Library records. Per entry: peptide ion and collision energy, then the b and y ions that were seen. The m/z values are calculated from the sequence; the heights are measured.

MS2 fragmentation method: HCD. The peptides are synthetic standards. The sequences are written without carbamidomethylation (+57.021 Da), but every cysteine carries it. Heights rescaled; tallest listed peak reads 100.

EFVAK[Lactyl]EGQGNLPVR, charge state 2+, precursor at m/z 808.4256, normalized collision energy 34
969.511 ... 100 = y9+
840.469 ... 93 = y8+
1240.664 ... 74 = y11+
277.118 ... 64 = b2+
1169.627 ... 57 = y10+
371.240 ... 51 = y3+
655.389 ... 30 = y6+
175.119 ... 30 = y1+
376.187 ... 20 = b3+
1339.733 ... 15 = y12+
783.447 ... 12 = y7+
484.324 ... 12 = y4+
776.383 ... 8 = b6+
598.367 ... 6 = y5+
447.224 ... 5 = b4+
417.206 ... 5 = b7++
274.187 ... 3 = y2+
647.340 ... 3 = b5+
585.317 ... 2 = y10++
485.259 ... 2 = y9++
833.404 ... 1 = b7+
1018.484 ... 1 = b9+

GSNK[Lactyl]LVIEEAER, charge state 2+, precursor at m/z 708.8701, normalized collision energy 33
845.436 ... 100 = y7+
958.520 ... 69 = y8+
746.368 ... 67 = y6+
175.119 ... 46 = y1+
459.220 ... 28 = b4+
633.284 ... 26 = y5+
504.241 ... 19 = y4+
1158.636 ... 12 = y9+
375.199 ... 9 = y3+
572.304 ... 9 = b5+
671.372 ... 8 = b6+
259.104 ... 5 = b3+

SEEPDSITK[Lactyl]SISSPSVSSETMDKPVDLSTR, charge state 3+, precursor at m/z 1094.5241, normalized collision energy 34
787.431 ... 100 = y7+
915.526 ... 69 = y8+
476.283 ... 66 = y4+
217.082 ... 47 = b2+
924.954 ... 31 = y17++
1030.553 ... 30 = y9+
1565.748 ... 26 = y14+
175.119 ... 25 = y1+
1262.626 ... 24 = y23++
1262.641 ... 24 = y11+
346.124 ... 17 = b3+
591.310 ... 16 = y5+
1391.683 ... 14 = y12+
1161.593 ... 14 = y10+
1848.901 ... 14 = y17+
363.199 ... 13 = y3+
645.236 ... 12 = b6+
783.377 ... 10 = y14++

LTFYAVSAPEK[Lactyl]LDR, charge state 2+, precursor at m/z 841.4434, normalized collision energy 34
987.511 ... 100 = y8+
175.119 ... 96 = y1+
829.441 ... 71 = y6+
1157.616 ... 52 = y10+
1086.579 ... 45 = y9+
215.139 ... 30 = b2+
900.479 ... 25 = y7+
1320.679 ... 16 = y11+

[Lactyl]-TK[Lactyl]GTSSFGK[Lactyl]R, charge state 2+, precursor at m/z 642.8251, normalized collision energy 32
911.458 ... 100 = y8+
753.389 ... 46 = y6+
175.119 ... 42 = y1+
854.437 ... 26 = y7+
666.357 ... 25 = y5+
432.257 ... 24 = y3+
431.214 ... 21 = b3+
374.192 ... 12 = b2+
532.261 ... 10 = b4+
1111.574 ... 8 = y9+
375.235 ... 7 = y2+
556.291 ... 7 = y9++
174.076 ... 6 = b1+
1110.531 ... 3 = b9+

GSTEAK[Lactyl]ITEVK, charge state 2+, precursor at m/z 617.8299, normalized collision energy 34
476.271 ... 100 = y4+
860.509 ... 82 = y7+
147.113 ... 67 = y1+
789.472 ... 62 = y6+
589.356 ... 55 = y5+
246.181 ... 48 = y2+
989.551 ... 39 = y8+
375.224 ... 12 = y3+
1090.599 ... 10 = y9+
145.061 ... 5 = b2+
246.108 ... 4 = b3+
395.239 ... 3 = y6++

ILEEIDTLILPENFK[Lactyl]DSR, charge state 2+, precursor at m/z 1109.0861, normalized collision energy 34
1064.501 ... 100 = y8+
1177.585 ... 55 = y9+
1290.669 ... 45 = y10+
262.151 ... 29 = y2+
227.175 ... 21 = b2+
175.119 ... 19 = y1+
1619.828 ... 17 = y13+
485.261 ... 15 = b4+
1403.753 ... 14 = y11+
814.419 ... 10 = b7+
356.218 ... 9 = b3+
838.405 ... 9 = y6+
1504.801 ... 8 = y12+
927.503 ... 7 = b8+
598.345 ... 7 = b5+
931.481 ... 4 = y15++
377.178 ... 3 = y3+
724.362 ... 3 = y5+

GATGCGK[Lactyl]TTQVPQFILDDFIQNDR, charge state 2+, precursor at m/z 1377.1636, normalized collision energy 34
1620.802 ... 100 = y13+
792.400 ... 38 = y6+
907.427 ... 37 = y7+
1135.538 ... 19 = y9+
175.119 ... 17 = y1+
532.247 ... 17 = y4+
1022.454 ... 13 = y8+
1719.870 ... 11 = y14+
1395.690 ... 10 = y11+
1248.622 ... 10 = y10+
404.189 ... 8 = y3+
645.331 ... 6 = y5+
1948.976 ... 5 = y16+
504.187 ... 5 = b6+
230.114 ... 5 = b3+
290.146 ... 4 = y2+
1523.749 ... 4 = y12+
287.135 ... 2 = b4+
805.351 ... 2 = b8+

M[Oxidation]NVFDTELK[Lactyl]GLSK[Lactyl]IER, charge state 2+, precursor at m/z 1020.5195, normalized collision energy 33
874.499 ... 100 = y7+
361.154 ... 81 = b3+
1679.885 ... 62 = y13+
262.086 ... 62 = b2+
1074.615 ... 49 = y8+
1187.699 ... 44 = y9+
175.119 ... 41 = y1+
1417.790 ... 38 = y11+
1316.742 ... 32 = y10+
1532.817 ... 30 = y12+
704.394 ... 24 = y5+
417.246 ... 13 = y3+
1778.953 ... 12 = y14+
304.162 ... 11 = y2+
617.362 ... 10 = y4+
817.478 ... 8 = y6+

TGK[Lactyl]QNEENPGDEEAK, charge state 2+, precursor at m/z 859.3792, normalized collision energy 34
859.379 ... 100 = y8+
147.113 ... 2 = y1+
159.076 ... 1 = b2+
218.150 ... 1 = y2+

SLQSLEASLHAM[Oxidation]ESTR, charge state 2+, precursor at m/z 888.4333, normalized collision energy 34
1137.590 ... 100 = b11+
1247.568 ... 39 = y11+
175.119 ... 39 = y1+
1118.526 ... 30 = y10+
329.182 ... 29 = b3+
847.373 ... 26 = y7+
1047.489 ... 25 = y9+
201.123 ... 25 = b2+
416.214 ... 17 = b4+
710.314 ... 17 = y6+
1447.685 ... 16 = y13+
960.457 ... 14 = y8+
1360.653 ... 12 = y12+
363.199 ... 11 = y3+
639.277 ... 8 = y5+
658.341 ... 8 = b6+
624.288 ... 7 = y11++

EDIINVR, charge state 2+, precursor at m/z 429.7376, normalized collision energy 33
501.314 ... 100 = y4+
388.230 ... 82 = y3+
175.119 ... 40 = y1+
614.398 ... 31 = y5+
245.077 ... 16 = b2+
274.187 ... 16 = y2+
729.425 ... 12 = y6+
358.161 ... 1 = b3+